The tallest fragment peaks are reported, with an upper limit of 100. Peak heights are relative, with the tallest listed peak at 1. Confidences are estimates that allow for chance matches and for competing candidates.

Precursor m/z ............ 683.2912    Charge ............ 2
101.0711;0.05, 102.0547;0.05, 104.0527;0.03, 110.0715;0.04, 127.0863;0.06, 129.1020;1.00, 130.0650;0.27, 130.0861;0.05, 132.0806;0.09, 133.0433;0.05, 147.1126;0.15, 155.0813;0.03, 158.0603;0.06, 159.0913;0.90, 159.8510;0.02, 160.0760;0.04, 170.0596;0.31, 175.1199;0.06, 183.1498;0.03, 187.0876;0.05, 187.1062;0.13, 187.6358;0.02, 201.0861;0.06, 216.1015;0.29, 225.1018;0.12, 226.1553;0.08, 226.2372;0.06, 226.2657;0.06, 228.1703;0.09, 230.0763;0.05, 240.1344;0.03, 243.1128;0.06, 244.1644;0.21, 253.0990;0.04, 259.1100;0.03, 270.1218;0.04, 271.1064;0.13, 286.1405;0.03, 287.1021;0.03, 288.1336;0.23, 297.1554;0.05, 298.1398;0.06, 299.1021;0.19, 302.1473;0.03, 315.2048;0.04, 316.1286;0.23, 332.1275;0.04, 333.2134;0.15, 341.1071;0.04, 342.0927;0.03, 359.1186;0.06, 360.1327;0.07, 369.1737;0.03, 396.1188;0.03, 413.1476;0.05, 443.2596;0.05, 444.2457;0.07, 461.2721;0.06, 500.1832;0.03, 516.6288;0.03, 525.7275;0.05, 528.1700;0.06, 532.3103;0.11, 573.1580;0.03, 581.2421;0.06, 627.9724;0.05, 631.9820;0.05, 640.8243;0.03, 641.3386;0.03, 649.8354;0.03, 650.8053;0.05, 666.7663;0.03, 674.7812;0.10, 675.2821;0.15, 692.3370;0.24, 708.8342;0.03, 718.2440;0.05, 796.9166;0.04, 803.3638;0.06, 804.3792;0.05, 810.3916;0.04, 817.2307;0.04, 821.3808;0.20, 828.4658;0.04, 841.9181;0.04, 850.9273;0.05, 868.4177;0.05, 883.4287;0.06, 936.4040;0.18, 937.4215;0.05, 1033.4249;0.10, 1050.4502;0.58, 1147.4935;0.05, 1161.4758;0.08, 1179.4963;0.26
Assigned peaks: 147.1126 -> y1; 333.2134 -> y2; 461.2721 -> y3; 532.3103 -> y4; 692.3370 -> y5; 821.3808 -> y6; 936.4040 -> y7; 1050.4502 -> y8; 525.7275 -> y8²⁺; 1179.4963 -> y9; 316.1286 -> b2; 129.1020 -> y1-H2O; 130.0861 -> y1-NH3; 315.2048 -> y2-H2O; 443.2596 -> y3-H2O; 444.2457 -> y3-NH3; 803.3638 -> y6-H2O; 1033.4249 -> y8-NH3; 1161.4758 -> y9-H2O; 581.2421 -> y9-H2O²⁺; 413.1476 -> b3-NH3; 528.1700 -> b4-NH3; 288.1336 -> a2; 674.7812 -> prec-NH3²⁺; 230.0763 -> int(ND); 341.1071 -> int(END-H2O); 359.1186 -> int(END); 360.1327 -> int(C[Carbamidomethyl]AQ); 101.0711 -> imm(Q); 102.0547 -> imm(E); 133.0433 -> imm(C(cam)); 159.0913 -> imm(W); 675.2821 -> prec-NH3²⁺ M+1
Leading candidate: WENDEC[Carbamidomethyl]AQK[Carboxymethyl]K (0.75) / something else (0.25)
Measured neutral mass: 1364.568 Da

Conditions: Peptides were generated by digestion with trypsin. Spectra were acquired on Orbitrap Exploris 480.